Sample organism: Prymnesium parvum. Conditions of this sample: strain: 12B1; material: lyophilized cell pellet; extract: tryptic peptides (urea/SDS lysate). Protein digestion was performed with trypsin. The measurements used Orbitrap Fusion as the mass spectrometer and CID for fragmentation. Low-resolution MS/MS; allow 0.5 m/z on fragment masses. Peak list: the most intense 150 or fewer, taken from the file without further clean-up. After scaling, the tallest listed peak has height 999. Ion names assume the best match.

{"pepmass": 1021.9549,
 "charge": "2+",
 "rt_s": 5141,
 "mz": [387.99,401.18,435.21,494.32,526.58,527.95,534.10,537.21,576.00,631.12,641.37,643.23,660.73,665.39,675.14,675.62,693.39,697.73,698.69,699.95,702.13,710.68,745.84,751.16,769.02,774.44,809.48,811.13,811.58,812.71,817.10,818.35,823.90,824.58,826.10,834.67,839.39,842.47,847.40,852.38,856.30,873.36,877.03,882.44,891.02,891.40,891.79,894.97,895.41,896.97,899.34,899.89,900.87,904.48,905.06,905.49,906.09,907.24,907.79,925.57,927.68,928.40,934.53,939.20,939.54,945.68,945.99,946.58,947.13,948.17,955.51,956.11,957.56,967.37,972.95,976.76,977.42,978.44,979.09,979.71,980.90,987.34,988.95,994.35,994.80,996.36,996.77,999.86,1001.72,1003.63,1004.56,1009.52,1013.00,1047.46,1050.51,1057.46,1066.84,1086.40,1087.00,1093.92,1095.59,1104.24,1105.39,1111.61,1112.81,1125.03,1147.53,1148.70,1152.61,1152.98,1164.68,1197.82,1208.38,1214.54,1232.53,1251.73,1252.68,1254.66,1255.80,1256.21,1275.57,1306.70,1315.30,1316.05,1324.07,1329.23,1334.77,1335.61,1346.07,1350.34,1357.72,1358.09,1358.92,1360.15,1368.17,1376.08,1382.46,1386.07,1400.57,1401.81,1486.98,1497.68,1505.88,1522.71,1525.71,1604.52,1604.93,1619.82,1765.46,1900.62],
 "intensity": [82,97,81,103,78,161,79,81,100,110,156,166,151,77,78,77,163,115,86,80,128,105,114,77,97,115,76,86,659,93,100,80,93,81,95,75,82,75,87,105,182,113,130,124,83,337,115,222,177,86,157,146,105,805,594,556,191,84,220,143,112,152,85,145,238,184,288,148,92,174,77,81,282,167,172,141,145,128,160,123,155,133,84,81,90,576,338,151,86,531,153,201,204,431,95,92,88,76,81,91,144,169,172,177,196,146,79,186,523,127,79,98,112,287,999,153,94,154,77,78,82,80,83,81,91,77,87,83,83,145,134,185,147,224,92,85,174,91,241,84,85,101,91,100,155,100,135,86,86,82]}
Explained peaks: 643.23 = y5, 811.58 = y7 +PA, 882.44 = y8 +A, 939.54 = y9 +G, 996.36 = y10 +G, 1095.59 = y11 +V, 1152.61 = y12 +G, 1251.73 = y13 +V, 534.10 = b5, 891.40 = b8 +EEV, 1047.46 = b10 +GV, 1232.53 = b13 +GGA, 1400.57 = b15 +PA, 873.36 = b8-H2O, 1086.40 = b11-H2O, 1214.54 = b13-H2O, 1013.00 = parent-H2O(2+), 812.71 = y7 iso1, 1252.68 = y13 iso1
Candidate sequences:
- GAEEM(ox)EEVGVGGAPASFSFR (90%)
Elemental formula: C87H131N23O32S
Cleavages seen: 9 of 19
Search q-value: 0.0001
Protein: K Homology domain-containing protein (AB1Y20_014588, A0AB34IB10)
Residues: 4-23
Protein's organism: Prymnesium parvum
Measured neutral mass: 2041.895 Da
Order taken from the database: G1-M5, P14-A15, S16-R20